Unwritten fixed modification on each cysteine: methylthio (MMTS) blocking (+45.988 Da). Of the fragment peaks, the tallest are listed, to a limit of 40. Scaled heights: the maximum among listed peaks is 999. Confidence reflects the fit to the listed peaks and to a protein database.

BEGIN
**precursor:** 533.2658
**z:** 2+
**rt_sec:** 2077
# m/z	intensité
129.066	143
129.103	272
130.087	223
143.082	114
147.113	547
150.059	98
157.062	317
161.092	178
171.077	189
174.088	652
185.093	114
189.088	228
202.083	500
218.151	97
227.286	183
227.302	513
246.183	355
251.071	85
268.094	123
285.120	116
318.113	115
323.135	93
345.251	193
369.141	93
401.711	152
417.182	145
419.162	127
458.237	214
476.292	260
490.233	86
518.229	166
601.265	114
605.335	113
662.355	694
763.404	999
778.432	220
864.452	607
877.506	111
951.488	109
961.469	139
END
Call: NSTTGEMVVK
Est. probability: 0.99
Modifications: none
Molecular formula: C43H76N12O17S
Error: -0.2 ppm
Intensity explained: 68%
Source protein: Eukaryotic peptide chain release factor subunit 1-2 (ERF1-2, Q9LPV8)
Protein positions: 334-343
Organism: Arabidopsis thaliana
Neutral mass: 1064.517 Da
Order not shown by the fragments: none
Assigned peaks: 129.103 = y(1)-H2O, 130.087 = y(1)-NH3, 147.113 = y(1), 161.092 = ST-CO internal, 171.077 = ST-H2O internal, 174.088 = a(2), 189.088 = ST internal, 202.083 = b(2), 246.183 = y(2), 285.120 = b(3)-H2O, 318.113 = GEM internal, 345.251 = y(3), 417.182 = GEMV internal, 419.162 = TGEM internal, 476.292 = y(4), 605.335 = y(5), 662.355 = y(6), 763.404 = y(7), 864.452 = y(8), 951.488 = y(9)

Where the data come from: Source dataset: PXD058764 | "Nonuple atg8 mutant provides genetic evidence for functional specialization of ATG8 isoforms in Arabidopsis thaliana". Sample: Arabidopsis thaliana. Experimental condition: strain: Col-0; material: seedlings, 7-day-old; extract: streptavidin pull-down of biotinylated proteins, on-bead trypsin digest. Proteolysis was carried out with trypsin. These are HCD spectra acquired on Orbitrap Exploris 480.